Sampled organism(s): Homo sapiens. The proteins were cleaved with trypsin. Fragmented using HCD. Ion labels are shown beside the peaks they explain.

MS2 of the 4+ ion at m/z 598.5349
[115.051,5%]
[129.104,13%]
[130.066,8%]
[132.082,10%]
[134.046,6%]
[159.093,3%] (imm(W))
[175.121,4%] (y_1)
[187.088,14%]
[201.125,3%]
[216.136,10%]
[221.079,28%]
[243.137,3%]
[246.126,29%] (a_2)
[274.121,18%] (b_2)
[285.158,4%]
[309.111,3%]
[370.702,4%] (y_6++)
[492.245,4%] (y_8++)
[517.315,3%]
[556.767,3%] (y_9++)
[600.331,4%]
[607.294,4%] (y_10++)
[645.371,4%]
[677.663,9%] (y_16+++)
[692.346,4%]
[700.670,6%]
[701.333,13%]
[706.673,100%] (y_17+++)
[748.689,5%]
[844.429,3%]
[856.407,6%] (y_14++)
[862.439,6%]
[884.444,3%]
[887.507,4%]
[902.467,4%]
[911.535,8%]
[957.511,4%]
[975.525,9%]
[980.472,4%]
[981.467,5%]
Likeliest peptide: SWSYRPWNTTENEGSQHRR, probability 0.90
PTMs: none
Elemental formula: C102H147N35O33
Intensity explained: 48%
Bond coverage: 8 of 18
Neutral mass: 2390.110 Da
Order taken from the database: S1-W2, Y4-R5, P6-T9, N12-E13, G14-R18